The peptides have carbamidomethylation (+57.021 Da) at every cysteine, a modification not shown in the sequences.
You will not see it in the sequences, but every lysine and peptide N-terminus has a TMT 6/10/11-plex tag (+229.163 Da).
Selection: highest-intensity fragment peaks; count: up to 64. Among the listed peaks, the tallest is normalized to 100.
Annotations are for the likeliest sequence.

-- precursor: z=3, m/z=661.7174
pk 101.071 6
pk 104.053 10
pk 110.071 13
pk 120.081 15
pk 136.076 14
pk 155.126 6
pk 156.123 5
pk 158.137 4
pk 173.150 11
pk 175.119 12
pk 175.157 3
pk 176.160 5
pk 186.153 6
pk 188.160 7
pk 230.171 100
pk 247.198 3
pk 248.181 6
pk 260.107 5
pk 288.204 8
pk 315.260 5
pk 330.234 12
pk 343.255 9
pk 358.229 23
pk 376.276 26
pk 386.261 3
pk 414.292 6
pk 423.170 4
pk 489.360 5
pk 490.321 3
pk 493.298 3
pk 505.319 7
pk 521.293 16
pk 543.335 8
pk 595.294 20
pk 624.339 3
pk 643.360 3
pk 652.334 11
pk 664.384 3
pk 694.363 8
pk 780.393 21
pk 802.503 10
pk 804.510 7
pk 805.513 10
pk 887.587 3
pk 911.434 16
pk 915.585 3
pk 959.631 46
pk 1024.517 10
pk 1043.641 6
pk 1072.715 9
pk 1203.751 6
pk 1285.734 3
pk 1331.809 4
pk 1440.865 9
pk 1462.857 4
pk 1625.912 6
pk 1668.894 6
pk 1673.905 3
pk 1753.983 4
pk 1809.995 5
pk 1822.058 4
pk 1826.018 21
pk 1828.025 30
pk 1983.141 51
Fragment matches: 376.276 = y1 +K; 505.319 = y2 +E; 959.631 = y4 +PK; 1072.715 = y5 +L; 1203.751 = y6 +M; 1331.809 = y7 +Q; 1462.857 = y8 +M; 1625.912 = y9 +Y; 358.229 = b1 +Q; 521.293 = b2 +Y; 652.334 = b3 +M; 780.393 = b4 +Q; 911.434 = b5 +M; 1024.517 = b6 +L; 330.234 = a1; 493.298 = a2; 624.339 = a3; 1983.141 = parent; 423.170 = internal YMQ; 101.071 = imm. Q; 104.053 = imm. M; 136.076 = imm. Y; 230.171 = whole tag
Top hit: QYMQMLPKEK
P(correct): 99%
Modified residues: only the fixed ones | Mass error: +0.1 ppm | Matched intensity: 57% | Bonds covered: 8 of 9 | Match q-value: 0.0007 | Protein: Testin (TES, Q9UGI8) | Residues: 125-134 | Observed mass: 1982.130 Da | Order not shown by the fragments: P7-K8

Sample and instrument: In terms of species, the sample is from Homo sapiens. The sample: strain: iPSC line with NKX2-1 GFP and SFTPC tdTomato reporters; material: iPSC-derived alveolar epithelial type 2 cells; genotype: doxycycline-inducible KRAS G12D in AAVS1; extract: whole proteome; tmt mix: doxycycline vs vehicle. The protease used was trypsin. Instrument for these spectra: Q Exactive HF-X. Where isotope peaks gave a fragment's charge, it was converted to its singly charged m/z.